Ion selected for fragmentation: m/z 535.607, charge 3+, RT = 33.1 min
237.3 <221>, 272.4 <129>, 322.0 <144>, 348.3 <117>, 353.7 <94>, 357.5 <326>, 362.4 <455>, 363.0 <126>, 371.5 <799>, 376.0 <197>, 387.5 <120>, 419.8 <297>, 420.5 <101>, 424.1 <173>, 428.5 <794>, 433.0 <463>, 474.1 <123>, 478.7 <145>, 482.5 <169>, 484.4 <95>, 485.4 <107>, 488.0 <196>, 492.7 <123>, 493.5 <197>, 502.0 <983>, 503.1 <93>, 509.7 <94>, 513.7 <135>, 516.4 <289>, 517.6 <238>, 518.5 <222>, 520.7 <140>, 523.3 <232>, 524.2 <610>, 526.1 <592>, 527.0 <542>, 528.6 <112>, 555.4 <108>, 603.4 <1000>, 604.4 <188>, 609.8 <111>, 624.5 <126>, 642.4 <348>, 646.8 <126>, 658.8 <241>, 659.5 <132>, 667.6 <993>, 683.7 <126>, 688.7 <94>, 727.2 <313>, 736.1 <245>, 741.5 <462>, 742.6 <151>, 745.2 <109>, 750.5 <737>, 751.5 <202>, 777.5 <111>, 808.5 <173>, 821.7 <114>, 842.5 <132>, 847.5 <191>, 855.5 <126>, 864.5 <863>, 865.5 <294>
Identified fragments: 322.0 = b6²⁺, 371.5 = b7²⁺, 376.0 = y6²⁺, 387.5 = y3, 428.5 = b8²⁺, 433.0 = y7²⁺, 482.5 = y8²⁺, 484.4 = b4, 502.0 = b9²⁺, 516.4 = y4, 526.1 = y9²⁺, 555.4 = b5, 603.4 = y5, 604.4 = y5 isotope, 642.4 = b6, 667.6 = y12²⁺, 683.7 = b12²⁺, 727.2 = b13²⁺, 736.1 = y13²⁺, 741.5 = b7, 742.6 = b7 isotope, 750.5 = y6, 751.5 = y6 isotope, 855.5 = b8, 864.5 = y7, 865.5 = y7 isotope
Sequence: K[+6.0201]HPDASVNFSEFSK[+6.0201]
ID confidence: 99%
Lower-ranked matches: none found
Mods: a heavy SILAC label on K1 and a heavy SILAC label on K14 | Formula: C59[13C]12H105N19O23 | Calculated monoisotopic mass: 1603.8033 Da | Intensity explained: 61% | Cleavages seen: 12 of 13 | Protein match: High mobility group protein B1 (HMGB1, P09429) | Species: Homo sapiens

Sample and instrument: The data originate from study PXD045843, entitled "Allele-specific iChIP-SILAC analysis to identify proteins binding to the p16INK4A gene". The sample analysed here came from Homo sapiens. Conditions of this sample: strain: HCT116; material: cells; treatment: anti-FLAG immunoprecipitation (iChIP of p16INK4A locus). Proteins were digested with trypsin. Instrument = LTQ Orbitrap Velos; fragmentation = CID. Fragment m/z values are accurate only to about 0.5.